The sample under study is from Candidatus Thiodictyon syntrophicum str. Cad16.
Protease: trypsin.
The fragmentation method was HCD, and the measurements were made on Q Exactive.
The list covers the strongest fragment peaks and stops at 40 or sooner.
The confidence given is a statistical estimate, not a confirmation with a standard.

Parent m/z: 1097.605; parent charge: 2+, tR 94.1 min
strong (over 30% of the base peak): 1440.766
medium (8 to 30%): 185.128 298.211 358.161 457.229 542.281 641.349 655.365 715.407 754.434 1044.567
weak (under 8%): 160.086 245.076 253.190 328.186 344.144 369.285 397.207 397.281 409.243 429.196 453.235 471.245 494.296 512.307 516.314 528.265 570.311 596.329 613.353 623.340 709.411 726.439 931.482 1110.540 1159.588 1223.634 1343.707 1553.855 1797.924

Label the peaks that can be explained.
y5	516.314
y7	715.407
y9	931.482
y10	1044.567
y11	1159.588
y13	1343.707
y14	1440.766
y15	1553.855
y17	1797.924
b2	185.128
b3	298.211
b4	397.281
b5	512.307
b6	641.349
b7	754.434
b5-18	494.296
b6-18	623.340
a4	369.285
a6	613.353
a7	726.439
int DE	245.076
int LVD	328.186
int VDE	344.144
int DEI	358.161
int PALD	397.207
int LVDE	457.229

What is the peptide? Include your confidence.
LALVDEIPALDITDQANALAK
Confidence: very strong

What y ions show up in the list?
y5, y7, y9, y10, y11, y13, y14, y15 and y17.

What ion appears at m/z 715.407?
The ion y7 accounts for m/z 715.407: the last 7 residues (QANALAK), charge 1+.

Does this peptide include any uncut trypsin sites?
None present.